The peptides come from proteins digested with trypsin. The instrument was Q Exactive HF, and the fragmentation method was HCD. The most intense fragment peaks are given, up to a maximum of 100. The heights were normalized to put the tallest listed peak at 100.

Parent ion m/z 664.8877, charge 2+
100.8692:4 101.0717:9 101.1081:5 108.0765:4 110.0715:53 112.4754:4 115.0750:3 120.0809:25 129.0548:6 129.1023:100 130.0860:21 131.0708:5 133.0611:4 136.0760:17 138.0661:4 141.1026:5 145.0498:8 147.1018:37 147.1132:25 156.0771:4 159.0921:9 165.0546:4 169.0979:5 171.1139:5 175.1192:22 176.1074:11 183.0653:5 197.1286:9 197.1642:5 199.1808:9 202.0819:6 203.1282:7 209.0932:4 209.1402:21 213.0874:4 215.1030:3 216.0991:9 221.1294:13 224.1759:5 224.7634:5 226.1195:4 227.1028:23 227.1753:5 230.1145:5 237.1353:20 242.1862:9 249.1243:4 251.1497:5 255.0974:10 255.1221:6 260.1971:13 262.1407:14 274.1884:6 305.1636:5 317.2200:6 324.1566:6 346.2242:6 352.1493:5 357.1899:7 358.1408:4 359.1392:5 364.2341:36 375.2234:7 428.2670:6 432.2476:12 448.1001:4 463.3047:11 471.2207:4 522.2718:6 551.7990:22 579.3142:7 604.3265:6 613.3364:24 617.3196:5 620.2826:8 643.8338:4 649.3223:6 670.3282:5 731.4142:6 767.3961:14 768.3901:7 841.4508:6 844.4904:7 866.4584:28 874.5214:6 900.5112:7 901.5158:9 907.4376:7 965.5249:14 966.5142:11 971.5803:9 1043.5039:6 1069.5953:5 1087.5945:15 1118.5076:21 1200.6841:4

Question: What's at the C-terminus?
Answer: K, that is, lysine.

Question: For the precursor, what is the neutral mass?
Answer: 1327.761 Da, obtained as 2 × (m/z − 1.00728).

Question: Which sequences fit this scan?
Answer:
1. LLHVVSTFGLDK (confidence 0.90)

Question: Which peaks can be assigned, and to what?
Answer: imm. K 101.11; imm. H 110.07; imm. F 120.08; y1-18 129.10; y1-17 130.09; y1 147.11; a2 199.18; b2 227.18; y2 262.14; b3-18 346.22; b3 364.23; y3 375.22; y4 432.25; b4 463.30; y10^2 551.80; y5 579.31; y7 767.40; y8 866.46; y9 965.52

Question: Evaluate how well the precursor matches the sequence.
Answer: Calculation gives m/z 664.8823, hence an error of +8.2 ppm.

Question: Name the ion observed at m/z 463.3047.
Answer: The signal at m/z 463.3047 corresponds to b4, namely the first 4 residues (LLHV), charge 1+.

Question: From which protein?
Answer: Heterokaryon incompatibility domain-containing protein (CHLRE_05g245500v5, A0A2K3DS71), residues 2064 to 2075.

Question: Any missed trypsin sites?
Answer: The peptide contains none.